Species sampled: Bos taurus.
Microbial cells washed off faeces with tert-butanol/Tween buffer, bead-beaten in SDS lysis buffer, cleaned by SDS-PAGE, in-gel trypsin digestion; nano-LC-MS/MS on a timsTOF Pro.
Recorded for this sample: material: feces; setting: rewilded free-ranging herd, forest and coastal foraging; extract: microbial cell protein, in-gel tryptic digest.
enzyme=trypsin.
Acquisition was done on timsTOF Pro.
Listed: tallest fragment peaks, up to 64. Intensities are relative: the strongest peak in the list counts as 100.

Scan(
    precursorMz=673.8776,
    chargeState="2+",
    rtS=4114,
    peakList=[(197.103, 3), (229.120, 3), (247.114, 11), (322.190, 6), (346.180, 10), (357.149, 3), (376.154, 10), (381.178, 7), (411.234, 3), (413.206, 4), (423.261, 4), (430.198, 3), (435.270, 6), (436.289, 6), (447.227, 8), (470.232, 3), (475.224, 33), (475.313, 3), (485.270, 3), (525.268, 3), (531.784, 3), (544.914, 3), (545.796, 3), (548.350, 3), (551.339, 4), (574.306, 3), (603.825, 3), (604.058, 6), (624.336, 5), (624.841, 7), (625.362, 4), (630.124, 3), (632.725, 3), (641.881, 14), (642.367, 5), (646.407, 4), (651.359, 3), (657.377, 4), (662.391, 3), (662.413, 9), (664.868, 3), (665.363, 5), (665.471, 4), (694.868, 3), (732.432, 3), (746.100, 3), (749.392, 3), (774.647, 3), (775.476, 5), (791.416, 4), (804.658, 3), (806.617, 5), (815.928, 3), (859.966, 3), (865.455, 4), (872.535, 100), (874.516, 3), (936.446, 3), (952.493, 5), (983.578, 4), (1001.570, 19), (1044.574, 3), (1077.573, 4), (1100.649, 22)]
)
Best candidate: VM[+15.9949]VQ[+0.9840]PINLIFR (secure)
Chemical formula: C62H103N15O16S
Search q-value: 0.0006
Residues the ladder does not order: F10-R11
Fragment annotation: 247.114 b2, 322.190 y2, 346.180 b3, 376.154 internal M[+15.9949]VQ[+0.9840], 435.270 y3, 447.227 a4, 475.224 b4, 548.350 y4, 624.336 y10++, 624.841 y10++ 13C, 641.881 precursor-CH4SO++, 662.391 y5, 664.868 precursor-H2O++, 665.363 precursor-NH3++, 775.476 y6, 872.535 y7, 1001.570 y8, 1100.649 y9